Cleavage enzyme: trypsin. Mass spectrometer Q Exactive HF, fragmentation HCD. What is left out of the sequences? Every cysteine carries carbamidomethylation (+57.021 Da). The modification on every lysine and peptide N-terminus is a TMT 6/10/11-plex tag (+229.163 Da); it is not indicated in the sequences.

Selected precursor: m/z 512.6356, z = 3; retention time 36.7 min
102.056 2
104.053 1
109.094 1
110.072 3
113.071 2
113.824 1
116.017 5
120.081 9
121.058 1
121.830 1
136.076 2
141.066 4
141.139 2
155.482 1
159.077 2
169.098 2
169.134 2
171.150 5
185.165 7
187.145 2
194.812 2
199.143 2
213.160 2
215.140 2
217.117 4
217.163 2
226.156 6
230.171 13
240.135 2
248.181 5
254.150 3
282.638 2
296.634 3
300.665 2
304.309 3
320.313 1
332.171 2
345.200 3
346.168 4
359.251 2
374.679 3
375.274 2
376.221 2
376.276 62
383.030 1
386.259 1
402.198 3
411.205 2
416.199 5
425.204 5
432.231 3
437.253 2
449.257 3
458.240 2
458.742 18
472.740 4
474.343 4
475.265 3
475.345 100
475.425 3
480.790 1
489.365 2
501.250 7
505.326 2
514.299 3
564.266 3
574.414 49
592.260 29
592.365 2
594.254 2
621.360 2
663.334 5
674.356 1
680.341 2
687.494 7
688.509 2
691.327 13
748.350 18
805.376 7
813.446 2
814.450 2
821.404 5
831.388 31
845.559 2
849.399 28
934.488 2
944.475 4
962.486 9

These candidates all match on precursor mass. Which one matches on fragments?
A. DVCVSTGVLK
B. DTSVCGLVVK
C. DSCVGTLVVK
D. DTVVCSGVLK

The answer is C.

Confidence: firm
Peak assignments: 475.35 y2 | 376.28 y1 | 574.41 y3 | 831.39 b6-H2O | 592.26 b3 | 849.40 b6 | 748.35 b5 | 691.33 b4 | 230.17 whole tag | 962.49 b7 | 687.49 y4 | 185.17 internal LV-CO | 171.15 internal VV-CO | 663.33 a4 | 821.40 a6 | 141.07 internal GT-H2O | 944.48 b7-H2O | 564.27 a3 | 345.20 b1 | 432.23 b2 | 159.08 internal GT | 215.14 internal TL | 934.49 a7 | 213.16 internal LV | 187.15 internal TL-CO | 199.14 internal VV | 845.56 y6 | 359.25 y1-NH3 | 386.26 y5-NH3++